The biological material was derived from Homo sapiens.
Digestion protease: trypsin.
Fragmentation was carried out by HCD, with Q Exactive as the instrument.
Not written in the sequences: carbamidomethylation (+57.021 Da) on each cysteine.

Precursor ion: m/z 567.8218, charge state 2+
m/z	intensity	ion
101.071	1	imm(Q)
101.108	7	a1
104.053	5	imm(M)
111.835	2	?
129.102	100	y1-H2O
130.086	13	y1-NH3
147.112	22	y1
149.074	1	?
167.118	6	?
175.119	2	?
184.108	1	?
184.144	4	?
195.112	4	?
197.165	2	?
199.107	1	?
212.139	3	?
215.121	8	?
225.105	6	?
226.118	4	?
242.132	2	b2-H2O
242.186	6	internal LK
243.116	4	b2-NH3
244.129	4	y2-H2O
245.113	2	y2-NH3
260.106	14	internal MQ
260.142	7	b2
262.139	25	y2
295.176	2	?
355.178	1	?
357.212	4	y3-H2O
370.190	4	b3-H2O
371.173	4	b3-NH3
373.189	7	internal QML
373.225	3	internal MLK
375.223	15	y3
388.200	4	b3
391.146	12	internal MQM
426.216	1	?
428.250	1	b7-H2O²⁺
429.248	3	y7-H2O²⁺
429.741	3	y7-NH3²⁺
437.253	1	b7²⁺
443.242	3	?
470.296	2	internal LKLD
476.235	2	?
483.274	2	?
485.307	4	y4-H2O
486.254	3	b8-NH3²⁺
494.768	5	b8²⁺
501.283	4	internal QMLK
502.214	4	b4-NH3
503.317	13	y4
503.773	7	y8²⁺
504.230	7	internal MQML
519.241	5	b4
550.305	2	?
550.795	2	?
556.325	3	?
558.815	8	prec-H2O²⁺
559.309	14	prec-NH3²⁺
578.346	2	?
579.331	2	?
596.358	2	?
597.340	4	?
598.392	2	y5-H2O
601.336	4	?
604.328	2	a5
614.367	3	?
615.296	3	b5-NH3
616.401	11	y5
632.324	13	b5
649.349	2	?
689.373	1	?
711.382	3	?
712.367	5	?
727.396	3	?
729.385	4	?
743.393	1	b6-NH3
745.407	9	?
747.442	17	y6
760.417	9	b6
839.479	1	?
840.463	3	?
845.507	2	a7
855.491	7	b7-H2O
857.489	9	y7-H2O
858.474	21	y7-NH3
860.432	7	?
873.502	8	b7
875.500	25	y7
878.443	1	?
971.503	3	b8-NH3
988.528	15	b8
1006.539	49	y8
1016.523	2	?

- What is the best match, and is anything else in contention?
  KMQMLKLDK - very high

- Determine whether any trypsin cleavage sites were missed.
  The enzyme failed to cut after K1 and K6, giving a count of 2.

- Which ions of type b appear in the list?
  b2, b3, b4, b5, b6, b7 and b8.

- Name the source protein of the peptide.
  Tropomyosin beta chain (TPM2, P07951), residues 7 to 15; number of other genes with the same peptide: 3.

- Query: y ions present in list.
  y1, y2, y3, y4, y5, y6, y7 and y8.